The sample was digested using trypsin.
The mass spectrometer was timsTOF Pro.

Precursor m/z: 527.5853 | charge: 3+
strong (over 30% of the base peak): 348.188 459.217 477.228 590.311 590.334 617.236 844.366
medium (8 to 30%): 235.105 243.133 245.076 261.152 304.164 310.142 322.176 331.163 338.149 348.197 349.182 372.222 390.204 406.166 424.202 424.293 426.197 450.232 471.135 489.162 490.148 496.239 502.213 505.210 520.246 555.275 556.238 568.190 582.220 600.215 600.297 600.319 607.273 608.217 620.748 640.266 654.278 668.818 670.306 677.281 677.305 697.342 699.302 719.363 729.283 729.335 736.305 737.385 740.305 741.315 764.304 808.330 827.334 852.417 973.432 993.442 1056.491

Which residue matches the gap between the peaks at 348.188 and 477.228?
The spacing comes out at 129.040. That corresponds to glutamate (E), residue mass 129.043.

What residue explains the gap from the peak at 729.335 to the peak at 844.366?
The gap amounts to 115.031; the matching residue is aspartate (D) at residue mass 115.027.

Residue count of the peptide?
A total of 13 residues.

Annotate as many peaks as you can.
243.133 int IE
245.076 int ED
261.152 y2+
331.163 y3-NH3+
348.188 y3+
390.204 int FIE
459.217 y4-H2O+
477.228 y4+
502.213 int KEDE
590.311 y5+
600.297 b5+
677.305 y11++
719.363 y6-H2O+
729.335 b6+
737.385 y6+
827.334 b7-NH3+
844.366 b7+
852.417 y7+
973.432 b8-H2O+

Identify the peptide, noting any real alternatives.
NIKEDEDFIESNK (prob. 0.99)

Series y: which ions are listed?
y2, y3, y4, y5, y6, y7 and y11.

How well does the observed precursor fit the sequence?
The error is -1.6 ppm relative to the theoretical m/z of 527.5861.

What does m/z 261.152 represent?
At m/z 261.152 the ion is y2+, which denotes the last 2 residues (NK), charge 1+.

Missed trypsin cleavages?
No cut occurred after K3, so the count is 1.